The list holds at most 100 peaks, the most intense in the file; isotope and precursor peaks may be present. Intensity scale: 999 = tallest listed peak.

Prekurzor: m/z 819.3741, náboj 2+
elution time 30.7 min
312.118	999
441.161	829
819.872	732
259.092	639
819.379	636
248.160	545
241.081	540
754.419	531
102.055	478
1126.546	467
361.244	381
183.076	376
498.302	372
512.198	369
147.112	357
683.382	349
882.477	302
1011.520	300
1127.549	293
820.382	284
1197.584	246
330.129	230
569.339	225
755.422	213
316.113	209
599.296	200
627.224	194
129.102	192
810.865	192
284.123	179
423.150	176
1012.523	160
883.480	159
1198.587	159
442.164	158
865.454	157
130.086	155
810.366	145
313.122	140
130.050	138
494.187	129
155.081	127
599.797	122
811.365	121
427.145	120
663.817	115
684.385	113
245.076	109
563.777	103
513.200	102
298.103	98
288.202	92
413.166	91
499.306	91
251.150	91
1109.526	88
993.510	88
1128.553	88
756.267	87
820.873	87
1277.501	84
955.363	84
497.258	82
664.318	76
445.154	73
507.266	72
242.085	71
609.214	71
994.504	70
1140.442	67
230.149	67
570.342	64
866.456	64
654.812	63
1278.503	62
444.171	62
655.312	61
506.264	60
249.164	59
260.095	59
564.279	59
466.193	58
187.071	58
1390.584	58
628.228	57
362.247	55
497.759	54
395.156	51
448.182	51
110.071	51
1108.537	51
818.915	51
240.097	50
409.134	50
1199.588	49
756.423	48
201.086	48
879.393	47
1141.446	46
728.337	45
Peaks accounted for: 312.118 b3, 441.161 b4, 259.092 internal EE, 248.160 y2, 241.081 internal EE-H2O, 754.419 y7, 102.055 imm. E, 1126.546 y10, 361.244 y3, 183.076 b2, 498.302 y4, 512.198 b5, 147.112 y1, 683.382 y6, 882.477 y8, 1011.520 y9, 1127.549 y10 iso1, 1197.584 y11, 330.129 internal AEE, 569.339 y5, 755.422 y7 iso1, 316.113 internal EAD, 599.296 y11++, 627.224 b6, 129.102 y1-H2O, 810.865 precursor-NH3++, 284.123 a3, 423.150 b4-H2O, 1012.523 y9 iso1, 883.480 y8 iso1, 1198.587 y11 iso1, 442.164 b4 iso1, 865.454 y8-NH3, 130.086 y1-NH3, 810.366 precursor-H2O++, 313.122 b3 iso1, 494.187 b5-H2O, 155.081 a2, 599.797 y11++ iso1, 811.365 precursor-NH3++ iso1, 663.817 y12++, 684.385 y6 iso1, 245.076 internal DE, 563.777 y10++, 513.200 b5 iso1, 298.103 internal EAD-H2O, 413.166 a4, 499.306 y4 iso1, 251.150 internal HL, 1109.526 y10-NH3, 993.510 y9-H2O, 1128.553 y10 iso2, 756.267 b7, 1277.501 b12, 955.363 b9, 497.258 y9-H2O++, 664.318 y12++ iso1, 445.154 internal EEAD, 242.085 internal EE-H2O iso1, 609.214 b6-H2O, 1140.442 b11, 230.149 y2-H2O, 570.342 y5 iso1, 866.456 y8-NH3 iso1, 654.812 y12-H2O++, 1278.503 b12 iso1, 444.171 internal ADEQ, 655.312 y12-H2O++ iso1, 506.264 y9++, 249.164 y2 iso1, 260.095 internal EE iso1, 564.279 y10++ iso1, 187.071 internal AD, 1390.584 b13, 628.228 b6 iso1, 362.247 y3 iso1, 497.759 y9-H2O++ iso1, 110.071 imm. H, 1108.537 y10-H2O, 1199.588 y11 iso2, 756.423 y7 iso2, 201.086 internal AE, 1141.446 b11 iso1, 728.337 y13++
Interpretation: (pyro)-QAEEADEQANAHLTK 0.99
PTMs: cyclisation to pyroglutamate on the N-terminus
Molecular formula: C67H104N20O28
Share of listed intensity explained: 86%
Bond coverage: 13 of 14
From protein: Myosin-3 (MYH3, P11055)
Position in protein: 1882-1896
Organism: Homo sapiens
Measured neutral mass: 1636.734 Da

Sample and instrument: Source organism: Homo sapiens. Proteins were digested with trypsin. Fragmentation type: HCD.